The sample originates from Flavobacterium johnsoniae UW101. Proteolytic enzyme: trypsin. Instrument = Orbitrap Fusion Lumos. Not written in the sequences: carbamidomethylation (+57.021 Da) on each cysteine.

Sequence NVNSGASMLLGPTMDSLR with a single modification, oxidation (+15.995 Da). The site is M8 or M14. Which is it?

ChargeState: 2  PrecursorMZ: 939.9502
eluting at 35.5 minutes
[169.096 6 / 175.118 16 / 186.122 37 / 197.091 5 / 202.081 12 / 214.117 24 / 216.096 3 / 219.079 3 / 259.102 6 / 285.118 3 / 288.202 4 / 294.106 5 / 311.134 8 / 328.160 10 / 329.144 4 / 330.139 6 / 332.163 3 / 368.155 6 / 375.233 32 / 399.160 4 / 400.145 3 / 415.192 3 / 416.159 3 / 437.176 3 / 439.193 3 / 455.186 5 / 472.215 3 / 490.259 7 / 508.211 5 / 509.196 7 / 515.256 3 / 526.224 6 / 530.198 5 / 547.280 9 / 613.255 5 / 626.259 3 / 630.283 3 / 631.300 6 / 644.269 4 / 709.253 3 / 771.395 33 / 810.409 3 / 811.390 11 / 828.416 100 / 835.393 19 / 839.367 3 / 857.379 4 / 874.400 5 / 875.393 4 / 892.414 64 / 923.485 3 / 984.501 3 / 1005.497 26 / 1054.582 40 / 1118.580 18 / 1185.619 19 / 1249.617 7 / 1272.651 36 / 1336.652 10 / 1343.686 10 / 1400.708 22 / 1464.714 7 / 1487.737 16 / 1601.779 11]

When tested against y7 at 835.393, y8 at 892.414 and y9 at 1005.497, the placement at M14 holds and the placement at M8 does not. The site is M14, that is, NVNSGASMLLGPTM[Oxidation]DSLR.

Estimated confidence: confident, 99%
Fragment matches:
175.118: y1
186.122: a2
197.091: b2-NH3
202.081: internal NS
214.117: b2
216.096: internal SGA
219.079: internal SM
259.102: internal NSG
288.202: y2
311.134: b3-NH3
328.160: b3
330.139: internal NSGA
332.163: internal SML
375.233: y3
415.192: b4
455.186: b5-NH3
472.215: b5
490.259: y4
526.224: b6-NH3
613.255: b7-NH3
630.283: b7
771.395: y7-CH4SO
828.416: y8-CH4SO
835.393: y7
857.379: b9-NH3
874.400: b9
875.393: y8-NH3
892.414: y8
1005.497: y9
1054.582: y10-CH4SO
1118.580: y10
1185.619: y11-CH4SO
1249.617: y11
1272.651: y12-CH4SO
1336.652: y12
1343.686: y13-CH4SO
1400.708: y14-CH4SO
1464.714: y14
1487.737: y15-CH4SO
1601.779: y16-CH4SO